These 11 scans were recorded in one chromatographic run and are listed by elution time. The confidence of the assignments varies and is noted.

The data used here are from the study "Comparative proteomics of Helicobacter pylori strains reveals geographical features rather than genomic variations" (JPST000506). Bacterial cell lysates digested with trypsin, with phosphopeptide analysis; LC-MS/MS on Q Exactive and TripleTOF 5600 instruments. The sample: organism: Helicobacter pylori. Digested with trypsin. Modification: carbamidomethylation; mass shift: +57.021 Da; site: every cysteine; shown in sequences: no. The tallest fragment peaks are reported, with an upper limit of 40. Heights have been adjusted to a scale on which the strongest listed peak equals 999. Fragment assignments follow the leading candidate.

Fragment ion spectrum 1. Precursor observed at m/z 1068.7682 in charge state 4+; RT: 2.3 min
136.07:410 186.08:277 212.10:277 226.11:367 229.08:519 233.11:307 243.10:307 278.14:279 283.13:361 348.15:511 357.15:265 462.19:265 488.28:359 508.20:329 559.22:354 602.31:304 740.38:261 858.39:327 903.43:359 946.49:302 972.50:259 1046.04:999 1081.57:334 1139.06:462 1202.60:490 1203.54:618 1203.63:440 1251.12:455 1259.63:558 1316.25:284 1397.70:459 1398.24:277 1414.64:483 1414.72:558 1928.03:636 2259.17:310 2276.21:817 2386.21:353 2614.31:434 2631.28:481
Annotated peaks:
1928.03 y16
1046.04 y17++ +Y
1081.57 y18++ +A
1202.60 y20++ +QN
1259.63 y21++ +N
1397.70 y23++ +YL
2259.17 y19-NH3
2386.21 y20-H2O
1251.12 y21-NH3++
2614.31 y22-NH3
559.22 b5-NH3
508.20 internal ETNY
Putative peptide: NNPYSPQGIETNYYLNQNAYNQIQTINQELGRNPFR (low)

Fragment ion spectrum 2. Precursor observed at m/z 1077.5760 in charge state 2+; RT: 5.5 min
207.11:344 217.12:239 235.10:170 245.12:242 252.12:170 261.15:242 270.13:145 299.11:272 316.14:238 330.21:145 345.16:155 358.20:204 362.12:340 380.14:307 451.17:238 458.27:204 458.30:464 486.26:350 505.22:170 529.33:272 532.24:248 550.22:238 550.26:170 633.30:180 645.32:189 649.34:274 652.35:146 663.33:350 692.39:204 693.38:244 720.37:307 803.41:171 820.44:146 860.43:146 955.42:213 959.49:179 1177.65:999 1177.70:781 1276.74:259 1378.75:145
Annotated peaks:
458.30 y4
529.33 y5 +A
692.39 y6 +Y
1177.65 y10
1276.74 y11 +V
663.33 b6
532.24 b5-H2O
645.32 b6-H2O
860.43 b8-H2O
959.49 b9-H2O
720.37 internal PFIQYA
Putative peptide: AYTDVLNTVPFIQYAPTIK (fairly high)
Modified residues: none

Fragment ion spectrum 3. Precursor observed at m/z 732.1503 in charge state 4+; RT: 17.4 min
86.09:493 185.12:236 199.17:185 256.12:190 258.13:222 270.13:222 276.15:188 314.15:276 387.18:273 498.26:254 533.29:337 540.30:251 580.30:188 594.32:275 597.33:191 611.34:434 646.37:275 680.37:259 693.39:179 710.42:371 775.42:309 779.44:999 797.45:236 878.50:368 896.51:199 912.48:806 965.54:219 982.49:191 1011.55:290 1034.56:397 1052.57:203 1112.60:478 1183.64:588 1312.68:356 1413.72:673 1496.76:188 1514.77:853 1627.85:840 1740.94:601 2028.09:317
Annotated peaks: none made
Putative peptide: no peptide assigned
Several fragments fit a peptide of similar m/z: IALQNAVSVSSLLLTTEATVHEIKEEK [z=4] - b7 710.42, y6 775.42, y7 912.48, y8 1011.55, y9 1112.60, y10 1183.64, y11 1312.68, y12 1413.72, y13 1514.77, y14 1627.85, y15 1740.94, y18 2028.09

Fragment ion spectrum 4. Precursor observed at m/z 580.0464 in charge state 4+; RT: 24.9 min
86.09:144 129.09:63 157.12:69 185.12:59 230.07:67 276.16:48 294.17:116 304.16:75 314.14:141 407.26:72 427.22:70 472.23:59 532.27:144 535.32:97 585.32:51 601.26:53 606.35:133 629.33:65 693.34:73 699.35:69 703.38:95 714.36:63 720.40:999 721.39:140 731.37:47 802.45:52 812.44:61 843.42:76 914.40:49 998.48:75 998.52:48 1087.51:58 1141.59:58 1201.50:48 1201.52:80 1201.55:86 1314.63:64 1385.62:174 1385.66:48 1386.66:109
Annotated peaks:
535.32 y4
606.35 y5 +A
720.40 y6 +N
914.40 b8
1141.59 b10 +KV
1385.66 b12 +ED
693.34 b12++
703.38 y6-NH3
802.45 y7-NH3
Putative peptide: ALNDEELEKVEDLVNAQIFK (fairly high)
Modified residues: none
Organism: Helicobacter pylori

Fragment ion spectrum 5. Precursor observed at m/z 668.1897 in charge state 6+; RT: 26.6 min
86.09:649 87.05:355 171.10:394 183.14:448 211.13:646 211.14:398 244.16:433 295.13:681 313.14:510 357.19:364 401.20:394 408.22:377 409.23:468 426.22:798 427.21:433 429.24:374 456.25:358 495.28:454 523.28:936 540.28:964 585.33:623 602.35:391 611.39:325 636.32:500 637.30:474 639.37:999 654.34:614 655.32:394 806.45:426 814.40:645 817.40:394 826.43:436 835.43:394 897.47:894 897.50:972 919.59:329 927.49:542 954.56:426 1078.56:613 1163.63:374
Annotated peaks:
244.16 y2 +PK
585.33 y5 +PLM
897.50 y8 +PTN
427.21 b4
639.37 b6 +LV
357.19 y3-H2O
1078.56 y10-H2O
540.28 y10-NH3++
523.28 internal PTLNP
Putative peptide: ELSPLVPATGTLNPTLNPTLNPTLNPLEQAPTNPLMPK (low)

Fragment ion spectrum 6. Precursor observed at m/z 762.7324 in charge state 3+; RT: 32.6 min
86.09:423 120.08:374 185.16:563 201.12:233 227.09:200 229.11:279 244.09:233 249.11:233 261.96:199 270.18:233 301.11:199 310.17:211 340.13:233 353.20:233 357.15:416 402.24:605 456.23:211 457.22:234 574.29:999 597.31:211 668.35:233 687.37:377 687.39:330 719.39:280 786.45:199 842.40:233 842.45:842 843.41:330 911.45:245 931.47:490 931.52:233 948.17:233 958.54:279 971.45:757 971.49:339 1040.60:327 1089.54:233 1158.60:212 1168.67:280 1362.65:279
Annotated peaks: none made
Putative peptide: no reliable match

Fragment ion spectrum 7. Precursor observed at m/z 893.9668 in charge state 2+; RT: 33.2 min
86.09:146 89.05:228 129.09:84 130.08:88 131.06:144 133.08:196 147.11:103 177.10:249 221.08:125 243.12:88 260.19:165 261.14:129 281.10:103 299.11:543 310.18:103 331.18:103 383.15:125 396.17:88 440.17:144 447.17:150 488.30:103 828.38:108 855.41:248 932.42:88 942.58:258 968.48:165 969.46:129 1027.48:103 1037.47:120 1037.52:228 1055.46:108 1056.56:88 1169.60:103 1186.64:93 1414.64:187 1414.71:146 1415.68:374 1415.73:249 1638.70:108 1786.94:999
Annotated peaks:
488.30 y4
331.18 b3 +SSR
855.41 b7
968.48 b8 +I
1414.64 b12
130.08 y1-NH3
1037.52 b9-H2O
1786.94 precursor
Putative peptide: SSRFETFISIMDILK (fairly high)
Modified residues: none
Organism: Helicobacter pylori

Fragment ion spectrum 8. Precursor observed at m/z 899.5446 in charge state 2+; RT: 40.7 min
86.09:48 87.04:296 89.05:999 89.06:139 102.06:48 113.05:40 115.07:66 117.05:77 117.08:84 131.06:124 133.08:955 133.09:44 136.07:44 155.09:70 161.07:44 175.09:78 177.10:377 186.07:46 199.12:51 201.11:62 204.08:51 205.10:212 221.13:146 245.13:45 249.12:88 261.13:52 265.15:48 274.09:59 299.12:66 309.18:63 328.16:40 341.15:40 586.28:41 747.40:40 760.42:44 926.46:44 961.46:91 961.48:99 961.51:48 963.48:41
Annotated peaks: none made
Putative peptide: no confident match

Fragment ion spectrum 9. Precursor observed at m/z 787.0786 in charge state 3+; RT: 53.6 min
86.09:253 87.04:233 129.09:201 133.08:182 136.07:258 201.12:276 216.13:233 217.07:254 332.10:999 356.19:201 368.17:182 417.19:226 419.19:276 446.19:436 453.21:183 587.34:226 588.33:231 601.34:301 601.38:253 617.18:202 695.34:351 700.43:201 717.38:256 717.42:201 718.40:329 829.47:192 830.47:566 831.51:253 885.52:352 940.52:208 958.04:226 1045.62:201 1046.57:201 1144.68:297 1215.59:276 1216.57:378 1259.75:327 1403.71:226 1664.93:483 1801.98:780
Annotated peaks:
1045.62 y9
1144.68 y10 +V
201.12 b2 +LS
1215.59 b11
Putative peptide: LSVDANQVMQEVMKAIKNVNK (low)

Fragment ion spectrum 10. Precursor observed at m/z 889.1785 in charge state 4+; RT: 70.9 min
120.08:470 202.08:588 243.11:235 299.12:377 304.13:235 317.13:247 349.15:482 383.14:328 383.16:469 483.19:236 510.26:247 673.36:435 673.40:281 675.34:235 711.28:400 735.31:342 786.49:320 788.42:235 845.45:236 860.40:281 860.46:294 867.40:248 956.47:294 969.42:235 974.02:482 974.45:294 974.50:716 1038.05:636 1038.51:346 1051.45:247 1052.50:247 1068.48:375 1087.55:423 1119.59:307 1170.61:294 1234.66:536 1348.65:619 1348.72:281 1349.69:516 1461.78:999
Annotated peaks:
974.50 y9
1087.55 y10 +I
1234.66 y11 +F
1348.72 y12 +N
1461.78 y13 +L
974.02 y18++
673.36 y19+++ +A
1038.05 y20++ +G
1119.59 y21++ +Y
349.15 b3 +SNF
969.42 b9
1068.48 b10 +V
956.47 y9-H2O
1051.45 b10-NH3
120.08 Imm-F
Putative peptide: SNFFNSASNVFTYGAGSDLLLNFINGGSNQNRK (fairly high)
Modified residues: none

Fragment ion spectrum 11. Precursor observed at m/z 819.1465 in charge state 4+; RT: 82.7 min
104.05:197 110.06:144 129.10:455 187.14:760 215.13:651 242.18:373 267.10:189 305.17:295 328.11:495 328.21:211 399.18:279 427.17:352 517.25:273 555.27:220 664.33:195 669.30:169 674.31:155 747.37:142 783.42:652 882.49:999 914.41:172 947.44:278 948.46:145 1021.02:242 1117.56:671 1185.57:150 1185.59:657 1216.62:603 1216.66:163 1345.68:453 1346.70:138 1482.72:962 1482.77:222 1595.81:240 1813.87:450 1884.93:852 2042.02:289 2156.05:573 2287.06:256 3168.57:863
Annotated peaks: none made
Putative peptide: no reliable match